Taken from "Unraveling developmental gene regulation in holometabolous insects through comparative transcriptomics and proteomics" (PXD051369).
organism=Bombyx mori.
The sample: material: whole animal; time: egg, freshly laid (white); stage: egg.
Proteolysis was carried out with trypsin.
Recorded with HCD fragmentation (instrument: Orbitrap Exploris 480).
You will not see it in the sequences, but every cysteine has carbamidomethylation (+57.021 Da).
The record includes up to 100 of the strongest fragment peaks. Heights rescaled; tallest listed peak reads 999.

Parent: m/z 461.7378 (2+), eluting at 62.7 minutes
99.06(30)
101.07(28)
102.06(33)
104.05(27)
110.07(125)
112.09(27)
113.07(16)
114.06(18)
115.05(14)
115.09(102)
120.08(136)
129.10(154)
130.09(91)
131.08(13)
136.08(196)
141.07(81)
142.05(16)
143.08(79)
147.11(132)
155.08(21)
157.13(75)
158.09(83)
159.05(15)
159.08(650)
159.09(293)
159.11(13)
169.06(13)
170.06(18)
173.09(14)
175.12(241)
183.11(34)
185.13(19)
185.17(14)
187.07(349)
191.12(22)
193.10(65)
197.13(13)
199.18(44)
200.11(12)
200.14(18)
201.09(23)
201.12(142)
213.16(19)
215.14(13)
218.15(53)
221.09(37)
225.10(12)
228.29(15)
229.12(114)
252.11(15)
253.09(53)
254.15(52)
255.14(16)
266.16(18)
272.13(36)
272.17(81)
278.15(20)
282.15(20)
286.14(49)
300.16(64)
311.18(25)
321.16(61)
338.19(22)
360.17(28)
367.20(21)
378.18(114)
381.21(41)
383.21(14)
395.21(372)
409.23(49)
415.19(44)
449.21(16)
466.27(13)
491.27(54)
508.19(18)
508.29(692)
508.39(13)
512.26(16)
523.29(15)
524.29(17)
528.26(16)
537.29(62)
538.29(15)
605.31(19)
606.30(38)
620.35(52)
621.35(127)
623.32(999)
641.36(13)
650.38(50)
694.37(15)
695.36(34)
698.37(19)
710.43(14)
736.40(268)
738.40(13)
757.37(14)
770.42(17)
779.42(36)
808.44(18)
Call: DAIDIGYR - very strong, 99%
Modified residues: none; Molecular formula: C40H63N11O14; Theoretical neutral mass: 921.4556 Da; Precursor mass error: +5.9 ppm; Backbone bonds with an ion: 6 of 7; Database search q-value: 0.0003; Order not shown by the fragments: D1-A2
Ions assigned: y5 = 623.32, y4 = 508.29, a2 = 159.08, y3 = 395.21, b2 = 187.07, y6 = 736.40, y1 = 175.12, imm. Y = 136.08, int(ID-28) = 201.12, int(ID) = 229.12, y3-17 = 378.18, y1-17 = 158.09, int(AI-28) = 157.13, int(GY-28) = 193.10, b3 = 300.16, y2-17 = 321.16, y4-17 = 491.27, int(DIG) = 286.14, b4 = 415.19, y5-17 = 606.30, int(GY) = 221.09, imm. R-17 = 112.09, y2 = 338.19, b3-18 = 282.15, y5-18 = 605.31, int(AI) = 185.13, int(DIGY) = 449.21, b2-18 = 169.06